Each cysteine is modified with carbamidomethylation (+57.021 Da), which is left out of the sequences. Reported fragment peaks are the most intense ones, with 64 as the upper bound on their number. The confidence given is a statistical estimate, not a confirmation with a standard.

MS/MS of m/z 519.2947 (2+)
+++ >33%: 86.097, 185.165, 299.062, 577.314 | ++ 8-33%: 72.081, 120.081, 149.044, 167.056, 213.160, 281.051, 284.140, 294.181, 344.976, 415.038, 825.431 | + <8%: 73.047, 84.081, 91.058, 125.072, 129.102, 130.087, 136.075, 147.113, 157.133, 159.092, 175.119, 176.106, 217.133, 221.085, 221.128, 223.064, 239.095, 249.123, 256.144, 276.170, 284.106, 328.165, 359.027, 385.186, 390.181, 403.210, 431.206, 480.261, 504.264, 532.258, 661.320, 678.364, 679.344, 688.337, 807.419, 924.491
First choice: LVFTPWFK (confident)
Modifications: none | Elemental formula: C55H76N10O10 | Theoretical neutral mass: 1036.5746 Da | Error: +0.2 ppm | Share of listed intensity explained: 70% | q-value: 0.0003 | Protein match: isopentenyl-diphosphate Delta-isomerase (BJF96_g8533, A0A2J8DLL3) | Taxon: Verticillium dahliae | Precursor neutral mass: 1036.575 Da | Residues whose order the peaks leave open: none
Peak identities: 147.113 -> y(1), 294.181 -> y(2), 480.261 -> y(3), 577.314 -> y(4), 678.364 -> y(5), 825.431 -> y(6), 924.491 -> y(7), 213.160 -> b(2), 129.102 -> y(1)-18, 130.087 -> y(1)-17, 276.170 -> y(2)-18, 807.419 -> y(6)-18, 185.165 -> a(2), 221.128 -> FT-28 internal, 249.123 -> FT internal, 256.144 -> PW-28 internal, 284.140 -> PW internal, 385.186 -> TPW internal, 431.206 -> PWF internal, 532.258 -> FTPW internal, 72.081 -> Imm-V, 84.081 -> Imm-K-17, 86.097 -> Imm-L/I, 120.081 -> Imm-F, 159.092 -> Imm-W

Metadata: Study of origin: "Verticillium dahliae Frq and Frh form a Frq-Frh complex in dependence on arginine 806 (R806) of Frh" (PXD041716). The sample was sourced from Verticillium dahliae JR2. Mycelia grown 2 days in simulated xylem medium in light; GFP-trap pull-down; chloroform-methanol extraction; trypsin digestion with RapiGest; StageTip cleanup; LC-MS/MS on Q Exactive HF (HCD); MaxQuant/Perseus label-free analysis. Recorded for this sample: strain: JR2; material: mycelium; medium: simulated xylem medium; time: 2 days; extract: GFP pull-down eluate. Digestion was done with trypsin. The experiment used Q Exactive HF as its mass spectrometer. Processing: isotope clusters collapsed and converted to charge 1; other peaks left as measured.